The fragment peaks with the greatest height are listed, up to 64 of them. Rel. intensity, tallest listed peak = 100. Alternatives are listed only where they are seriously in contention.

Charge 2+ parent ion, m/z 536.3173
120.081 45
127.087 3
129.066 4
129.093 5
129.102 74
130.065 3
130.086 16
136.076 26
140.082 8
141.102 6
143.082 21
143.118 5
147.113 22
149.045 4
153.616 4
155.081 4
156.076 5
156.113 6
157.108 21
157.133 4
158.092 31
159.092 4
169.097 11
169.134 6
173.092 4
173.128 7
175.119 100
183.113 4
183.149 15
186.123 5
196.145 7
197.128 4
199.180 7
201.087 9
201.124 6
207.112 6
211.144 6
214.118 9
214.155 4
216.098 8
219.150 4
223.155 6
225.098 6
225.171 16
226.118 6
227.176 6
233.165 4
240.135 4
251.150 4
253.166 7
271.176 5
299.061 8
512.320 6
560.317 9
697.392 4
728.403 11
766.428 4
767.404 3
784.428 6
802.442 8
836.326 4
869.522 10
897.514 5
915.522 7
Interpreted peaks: 175.119 is y1 +R; 560.317 is y5; 802.442 is y7 +IE; 915.522 is y8 +L; 512.320 is b4; 697.392 is b6 +QG; 784.428 is b7 +S; 897.514 is b8 +L; 157.108 is y1-H2O; 158.092 is y1-NH3; 271.176 is y2-NH3; 253.166 is b2-NH3; 766.428 is b7-H2O; 767.404 is b7-NH3; 869.522 is a8
Candidate sequences:
1. RLIEQGSLR [0.95]
2. RLGVAEASIR [0.05]
Modified residues: none | Elemental formula: C45H82N16O14 | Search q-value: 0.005 | Precursor neutral mass: 1070.620 Da | Order taken from the database: I3-E4, Q5-G6

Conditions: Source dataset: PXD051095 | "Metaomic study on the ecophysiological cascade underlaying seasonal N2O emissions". Experimental condition: organism: wastewater treatment plant microbial community; extract: total protein, tryptic peptides. For digestion, trypsin was used. The spectra come from Q Exactive Plus, and fragmentation was by HCD.